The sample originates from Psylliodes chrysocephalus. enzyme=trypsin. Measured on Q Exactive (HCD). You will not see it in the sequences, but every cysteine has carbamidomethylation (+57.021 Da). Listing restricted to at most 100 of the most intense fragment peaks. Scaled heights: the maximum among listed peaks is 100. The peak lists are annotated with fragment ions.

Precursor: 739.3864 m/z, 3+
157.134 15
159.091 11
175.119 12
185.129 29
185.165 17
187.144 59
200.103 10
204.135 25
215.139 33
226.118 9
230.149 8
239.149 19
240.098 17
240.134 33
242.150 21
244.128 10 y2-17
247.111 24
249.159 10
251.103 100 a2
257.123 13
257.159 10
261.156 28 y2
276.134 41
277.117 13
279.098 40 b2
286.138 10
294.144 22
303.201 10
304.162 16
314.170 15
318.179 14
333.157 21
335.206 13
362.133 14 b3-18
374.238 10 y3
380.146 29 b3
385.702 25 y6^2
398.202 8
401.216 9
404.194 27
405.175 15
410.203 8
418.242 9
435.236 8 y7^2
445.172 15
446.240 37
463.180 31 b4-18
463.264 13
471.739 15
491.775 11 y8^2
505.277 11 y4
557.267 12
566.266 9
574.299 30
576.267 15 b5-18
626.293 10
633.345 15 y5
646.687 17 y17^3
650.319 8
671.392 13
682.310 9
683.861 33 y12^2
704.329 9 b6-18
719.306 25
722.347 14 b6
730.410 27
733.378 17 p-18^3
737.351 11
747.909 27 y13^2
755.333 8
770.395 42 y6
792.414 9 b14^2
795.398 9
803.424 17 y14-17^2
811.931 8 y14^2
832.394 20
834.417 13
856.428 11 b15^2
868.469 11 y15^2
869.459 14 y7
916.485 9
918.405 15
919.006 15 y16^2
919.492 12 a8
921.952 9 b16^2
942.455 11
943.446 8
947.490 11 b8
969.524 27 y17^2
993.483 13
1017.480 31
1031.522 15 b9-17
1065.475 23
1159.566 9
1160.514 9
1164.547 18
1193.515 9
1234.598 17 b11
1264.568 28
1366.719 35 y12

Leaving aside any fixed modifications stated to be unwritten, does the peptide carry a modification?
No.

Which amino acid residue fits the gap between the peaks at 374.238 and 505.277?
Measured gap 131.039 versus residue mass 131.040: a match to methionine (M).

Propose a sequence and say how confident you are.
DYTTLQKPTADLVHQMLNK [99%]